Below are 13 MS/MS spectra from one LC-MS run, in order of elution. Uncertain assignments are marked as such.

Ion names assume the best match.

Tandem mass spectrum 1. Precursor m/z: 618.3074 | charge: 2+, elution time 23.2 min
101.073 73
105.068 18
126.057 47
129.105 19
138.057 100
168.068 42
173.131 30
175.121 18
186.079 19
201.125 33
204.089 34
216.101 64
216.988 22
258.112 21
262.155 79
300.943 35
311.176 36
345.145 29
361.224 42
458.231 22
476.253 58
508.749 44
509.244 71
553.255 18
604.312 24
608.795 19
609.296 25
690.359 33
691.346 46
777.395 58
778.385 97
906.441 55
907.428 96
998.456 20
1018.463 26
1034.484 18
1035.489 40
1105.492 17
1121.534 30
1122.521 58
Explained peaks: {"175.12": "y1 +R", "262.16": "y2 +S", "361.22": "y3 +V", "476.25": "y4 +N[Deamidated]", "604.31": "y5 +Q", "691.35": "y6 +S", "778.39": "y7 +S", "907.43": "y8 +E", "1035.49": "y9 +Q", "1122.52": "y10 +S", "201.13": "b2 +IS", "458.23": "b4 +QE", "1018.46": "y9-NH3", "509.24": "y9-H2O++", "1105.49": "y10-NH3", "553.26": "y10-NH3++", "311.18": "b3-H2O", "173.13": "a2", "609.30": "prec-H2O++", "345.15": "SQE internal", "101.07": "Q immonium"}
Leading candidate: ISQESSQN[Deamidated]VSR
How sure: 0.98
Next best: n/a
Modified residues: deamidation on N8 | Organism: Carnobacterium divergens

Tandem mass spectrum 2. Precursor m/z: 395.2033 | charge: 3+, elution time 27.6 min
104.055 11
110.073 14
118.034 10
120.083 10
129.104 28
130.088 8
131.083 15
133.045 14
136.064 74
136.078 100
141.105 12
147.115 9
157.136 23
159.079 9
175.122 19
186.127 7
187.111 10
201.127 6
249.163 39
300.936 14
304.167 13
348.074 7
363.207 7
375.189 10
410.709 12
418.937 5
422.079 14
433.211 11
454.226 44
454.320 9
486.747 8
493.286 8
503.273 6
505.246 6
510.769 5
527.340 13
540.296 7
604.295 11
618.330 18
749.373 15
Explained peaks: {"175.12": "y1 +R", "304.17": "y2 +E", "433.21": "y3 +E", "618.33": "y4 +K[Carbamidomethyl]", "749.37": "y5 +M", "375.19": "y5++", "410.71": "y6++ +A", "454.23": "y7++ +S", "510.77": "y8++ +I", "505.25": "b8++", "249.16": "a2", "131.08": "SA-CO internal", "159.08": "SA internal", "201.13": "IS internal", "104.06": "M immonium", "136.08": "Y immonium"}
Leading candidate: YISAMK[Carbamidomethyl]EER
How sure: 0.75
Next best: n/a

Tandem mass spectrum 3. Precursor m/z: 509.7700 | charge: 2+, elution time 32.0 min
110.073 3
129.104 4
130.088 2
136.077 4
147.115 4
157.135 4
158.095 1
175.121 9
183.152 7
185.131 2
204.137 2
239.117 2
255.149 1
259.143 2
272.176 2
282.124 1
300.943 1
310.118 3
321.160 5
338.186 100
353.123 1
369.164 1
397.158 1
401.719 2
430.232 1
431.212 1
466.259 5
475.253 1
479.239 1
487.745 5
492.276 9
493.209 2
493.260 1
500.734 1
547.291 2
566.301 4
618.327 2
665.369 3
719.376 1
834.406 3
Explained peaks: {"175.12": "y1 +R", "547.29": "y5", "618.33": "y6 +A", "719.38": "y7 +T", "834.41": "y8 +D", "185.13": "b2 +AL", "158.10": "y1-NH3", "157.14": "a2"}
Leading candidate: ALDTAGVTDR
How sure: 0.90
Next best: n/a
Modified residues: none

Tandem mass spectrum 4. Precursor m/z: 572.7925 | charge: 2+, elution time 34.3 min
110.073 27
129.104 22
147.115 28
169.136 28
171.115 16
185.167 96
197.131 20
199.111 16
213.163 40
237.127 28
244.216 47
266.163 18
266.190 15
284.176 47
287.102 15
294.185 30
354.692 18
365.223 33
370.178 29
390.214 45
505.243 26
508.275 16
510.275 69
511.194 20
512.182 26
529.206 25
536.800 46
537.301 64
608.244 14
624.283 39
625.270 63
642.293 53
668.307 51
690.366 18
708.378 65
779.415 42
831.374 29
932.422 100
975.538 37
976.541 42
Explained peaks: {"390.21": "y3 +NTR", "505.24": "y4 +N[Deamidated]", "668.31": "y5 +Y", "831.37": "y6 +Y", "932.42": "y7 +T", "213.16": "b2 +IV", "185.17": "a2"}
Leading candidate: IVTYYN[Deamidated]NTR
How sure: 0.98
Next best: n/a
Modified residues: deamidation on N6 | Organism: Carnobacterium divergens

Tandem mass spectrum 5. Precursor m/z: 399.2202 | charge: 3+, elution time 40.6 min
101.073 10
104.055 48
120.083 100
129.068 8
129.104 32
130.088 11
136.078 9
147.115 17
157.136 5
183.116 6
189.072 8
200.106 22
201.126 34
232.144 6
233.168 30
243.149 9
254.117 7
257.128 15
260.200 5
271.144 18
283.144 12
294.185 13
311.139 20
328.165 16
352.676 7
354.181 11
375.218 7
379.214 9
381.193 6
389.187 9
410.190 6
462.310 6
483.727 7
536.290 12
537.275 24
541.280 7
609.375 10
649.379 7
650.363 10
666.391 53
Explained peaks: no ion series assigned
Leading candidate: no peptide assigned

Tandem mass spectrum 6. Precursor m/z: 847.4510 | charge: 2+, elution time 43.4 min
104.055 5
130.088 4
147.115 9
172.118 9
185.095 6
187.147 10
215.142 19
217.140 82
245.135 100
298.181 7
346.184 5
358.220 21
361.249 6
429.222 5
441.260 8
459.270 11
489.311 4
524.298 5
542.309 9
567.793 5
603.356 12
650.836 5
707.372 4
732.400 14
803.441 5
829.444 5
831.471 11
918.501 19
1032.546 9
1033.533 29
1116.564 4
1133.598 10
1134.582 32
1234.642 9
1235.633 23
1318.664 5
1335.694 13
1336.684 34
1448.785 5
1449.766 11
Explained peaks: {"147.12": "y1 +K", "361.25": "y3 +TI", "489.31": "y4 +Q", "603.36": "y5 +N", "732.40": "y6 +E", "831.47": "y7 +V", "918.50": "y8 +S", "1033.53": "y9 +N[Deamidated]", "1134.58": "y10 +T", "567.79": "y10++", "1235.63": "y11 +T", "1336.68": "y12 +T", "1449.77": "y13 +I", "245.14": "b2 +MI", "358.22": "b3 +I", "459.27": "b4 +T", "130.09": "y1-NH3", "1116.56": "y10-H2O", "1318.66": "y12-H2O", "441.26": "b4-H2O", "542.31": "b5-H2O", "217.14": "a2", "187.15": "IT-CO internal", "215.14": "IT internal", "104.06": "M immonium"}
Leading candidate: MIITTTN[Deamidated]SVENQTIK
How sure: 0.98
Next best: n/a
Modified residues: deamidation on N7 | Organism: Carnobacterium divergens

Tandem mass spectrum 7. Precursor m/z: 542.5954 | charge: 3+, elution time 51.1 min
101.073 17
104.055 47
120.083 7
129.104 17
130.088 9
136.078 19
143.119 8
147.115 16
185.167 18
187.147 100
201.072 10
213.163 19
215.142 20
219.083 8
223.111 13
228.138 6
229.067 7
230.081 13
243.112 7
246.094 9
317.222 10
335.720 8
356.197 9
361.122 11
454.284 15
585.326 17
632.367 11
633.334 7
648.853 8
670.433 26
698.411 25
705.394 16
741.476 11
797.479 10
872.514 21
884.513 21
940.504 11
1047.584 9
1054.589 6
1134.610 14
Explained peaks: {"147.12": "y1 +K", "317.22": "y3 +GL", "454.28": "y4 +H", "585.33": "y5 +M", "698.41": "y6 +L", "797.48": "y7 +V", "884.51": "y8 +S", "1047.58": "y9 +Y", "1134.61": "y10 +S", "633.33": "y11++ +M", "246.09": "b2 +MN", "361.12": "b3 +N[Deamidated]", "129.10": "y1-H2O", "130.09": "y1-NH3", "229.07": "b2-NH3", "104.06": "M immonium", "136.08": "Y immonium"}
Leading candidate: MNN[Deamidated]MSYSVLMHGLK
How sure: 0.98
Next best: n/a
Modified residues: deamidation on N3

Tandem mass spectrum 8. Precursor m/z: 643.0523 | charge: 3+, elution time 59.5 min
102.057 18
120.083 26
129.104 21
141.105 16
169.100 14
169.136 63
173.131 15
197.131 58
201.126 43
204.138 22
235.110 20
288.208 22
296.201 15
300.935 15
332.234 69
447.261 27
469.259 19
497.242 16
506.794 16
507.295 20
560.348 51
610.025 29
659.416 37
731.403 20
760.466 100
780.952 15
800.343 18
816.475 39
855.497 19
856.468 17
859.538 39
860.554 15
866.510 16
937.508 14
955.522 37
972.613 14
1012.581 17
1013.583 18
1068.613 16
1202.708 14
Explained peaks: {"332.23": "y2 +K[Carbamidomethyl]K", "447.26": "y3 +D", "560.35": "y4 +L", "659.42": "y5 +V", "760.47": "y6 +T", "859.54": "y7 +V", "972.61": "y8 +L", "1202.71": "y10 +TE", "780.95": "y14++", "816.48": "y15++ +A", "610.03": "y17+++ +PV", "197.13": "b2 +VP", "296.20": "b3 +V", "955.52": "b10", "1068.61": "b11 +L", "129.10": "y1-H2O", "507.30": "b6-H2O", "937.51": "b10-H2O", "169.14": "a2", "173.13": "SL-CO internal", "201.13": "SL internal", "102.06": "E immonium"}
Leading candidate: VPVATGSLTELVTVLDK[Carbamidomethyl]K
How sure: 0.55
Next best: VPVATGSLTELVTVLDKK[Carbamidomethyl], probability 0.20

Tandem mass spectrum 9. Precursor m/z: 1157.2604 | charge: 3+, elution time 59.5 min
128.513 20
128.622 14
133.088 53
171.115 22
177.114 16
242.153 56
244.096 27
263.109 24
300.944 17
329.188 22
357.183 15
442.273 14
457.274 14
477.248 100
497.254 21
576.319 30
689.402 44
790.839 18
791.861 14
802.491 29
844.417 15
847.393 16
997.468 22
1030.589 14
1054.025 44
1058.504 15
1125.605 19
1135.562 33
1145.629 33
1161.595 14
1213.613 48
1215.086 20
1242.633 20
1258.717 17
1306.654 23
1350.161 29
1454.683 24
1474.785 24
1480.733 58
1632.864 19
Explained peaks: {"1454.68": "y13", "1054.03": "y19++", "1135.56": "y20++ +Y", "1350.16": "y24++", "329.19": "y3-H2O", "442.27": "y4-H2O", "847.39": "y15-H2O++", "1242.63": "b23-H2O++"}
Leading candidate: QMRGLALSWGVYPQVAEKPSSTDDMFNLATR with an M+1 precursor
How sure: 0.45
Next best: n/a

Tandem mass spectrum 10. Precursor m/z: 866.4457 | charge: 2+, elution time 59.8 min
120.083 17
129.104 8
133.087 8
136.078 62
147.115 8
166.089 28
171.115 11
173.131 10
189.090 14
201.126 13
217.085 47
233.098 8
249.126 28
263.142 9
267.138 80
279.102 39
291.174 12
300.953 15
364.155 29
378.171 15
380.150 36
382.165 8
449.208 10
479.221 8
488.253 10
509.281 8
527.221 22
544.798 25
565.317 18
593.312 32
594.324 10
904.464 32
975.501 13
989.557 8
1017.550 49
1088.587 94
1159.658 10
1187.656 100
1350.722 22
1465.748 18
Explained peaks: {"166.09": "y1 +F", "267.14": "y2 +T", "382.17": "y3 +D", "593.31": "b5", "904.46": "b8 +PDV", "1017.55": "b9 +I", "509.28": "b9++", "1088.59": "b10 +A", "544.80": "b10++", "1187.66": "b11 +V", "1350.72": "b12 +Y", "1465.75": "b13 +D", "249.13": "y2-H2O", "364.16": "y3-H2O", "527.22": "y4-H2O", "201.13": "a2", "565.32": "a5", "989.56": "a9", "1159.66": "a11", "171.12": "AV internal", "189.09": "DT-CO internal", "217.09": "DT internal", "263.14": "VY internal", "279.10": "YD internal", "378.17": "VYD internal", "380.15": "YDT internal", "449.21": "AVYD internal", "479.22": "VYDT internal", "120.08": "F immonium", "136.08": "Y immonium"}
Leading candidate: LDINHPDVIAVYDTF
How sure: 0.99
Next best: n/a
Modified residues: none

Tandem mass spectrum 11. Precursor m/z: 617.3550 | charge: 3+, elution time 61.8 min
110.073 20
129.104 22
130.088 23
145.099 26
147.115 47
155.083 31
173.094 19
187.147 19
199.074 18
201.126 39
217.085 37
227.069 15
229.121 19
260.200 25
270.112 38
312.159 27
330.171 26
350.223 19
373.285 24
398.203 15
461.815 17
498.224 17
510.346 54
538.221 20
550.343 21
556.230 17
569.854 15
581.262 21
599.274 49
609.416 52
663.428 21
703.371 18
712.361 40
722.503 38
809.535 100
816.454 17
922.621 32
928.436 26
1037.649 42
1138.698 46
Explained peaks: {"147.12": "y1 +K", "260.20": "y2 +I", "373.29": "y3 +L", "187.15": "y3++", "510.35": "y4 +H", "609.42": "y5 +V", "722.50": "y6 +L", "809.54": "y7 +S", "922.62": "y8 +L", "461.82": "y8++", "1037.65": "y9 +D", "1138.70": "y10 +T", "569.85": "y10++", "173.09": "b2 +AT", "498.22": "b5 +DLD[Dehydrated]", "599.27": "b6 +T", "712.36": "b7 +L", "928.44": "b9 +TD", "129.10": "y1-H2O", "130.09": "y1-NH3", "155.08": "b2-H2O", "270.11": "b3-H2O", "581.26": "b6-H2O", "145.10": "a2", "199.07": "D[Dehydrated]T internal", "201.13": "LS internal", "217.09": "TD internal", "229.12": "DL internal", "312.16": "LD[Dehydrated]T internal", "330.17": "TDL internal", "350.22": "LVH internal", "110.07": "H immonium"}
Leading candidate: ATDLD[Dehydrated]TLTDLSLVHLIK
How sure: 0.40
Next best: ATD[Dehydrated]LDTLTDLSLVHLIK, probability 0.30; ATDLDT[Dehydrated]LTDLSLVHLIK, probability 0.15; AT[Dehydrated]DLDTLTDLSLVHLIK, probability 0.05
Organism: Carnobacterium divergens

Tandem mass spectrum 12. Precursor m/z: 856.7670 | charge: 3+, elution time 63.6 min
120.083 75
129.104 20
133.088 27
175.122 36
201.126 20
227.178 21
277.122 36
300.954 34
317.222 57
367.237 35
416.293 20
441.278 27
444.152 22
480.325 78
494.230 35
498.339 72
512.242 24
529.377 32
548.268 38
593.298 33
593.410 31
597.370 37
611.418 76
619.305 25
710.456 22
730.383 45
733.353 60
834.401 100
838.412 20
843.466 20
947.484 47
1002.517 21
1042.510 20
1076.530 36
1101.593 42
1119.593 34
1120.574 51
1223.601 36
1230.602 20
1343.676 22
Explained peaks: {"175.12": "y1 +R", "548.27": "y4 +NMQ", "619.31": "y5 +A", "733.35": "y6 +N", "834.40": "y7 +T", "947.48": "y8 +I", "1076.53": "y9 +E", "1223.60": "y10 +F", "1042.51": "b9", "1230.60": "b11 +ST", "1343.68": "b12 +L", "120.08": "F immonium"}
Leading candidate: KEDIAEEINSTLFEITNANMQR with an M+2 precursor
How sure: 0.90
Next best: n/a
Modified residues: none | Organism: Carnobacterium divergens

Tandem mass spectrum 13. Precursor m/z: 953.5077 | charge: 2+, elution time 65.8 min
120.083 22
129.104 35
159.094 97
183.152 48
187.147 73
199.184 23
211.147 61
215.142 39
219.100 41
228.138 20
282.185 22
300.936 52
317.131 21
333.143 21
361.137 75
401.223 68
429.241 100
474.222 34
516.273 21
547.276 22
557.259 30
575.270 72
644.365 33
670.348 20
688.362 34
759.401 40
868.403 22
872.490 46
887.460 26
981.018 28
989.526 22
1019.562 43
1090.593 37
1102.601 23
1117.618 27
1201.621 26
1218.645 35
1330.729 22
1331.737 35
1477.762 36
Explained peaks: no ion series assigned
Leading candidate: none found

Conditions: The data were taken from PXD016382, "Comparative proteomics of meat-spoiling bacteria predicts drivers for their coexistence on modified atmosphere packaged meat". Conditions of this sample: material: bacterial cells; medium: meat simulation medium; time: exponential growth phase. Proteolytic enzyme: trypsin. Data were collected with HCD fragmentation on Q Exactive HF-X.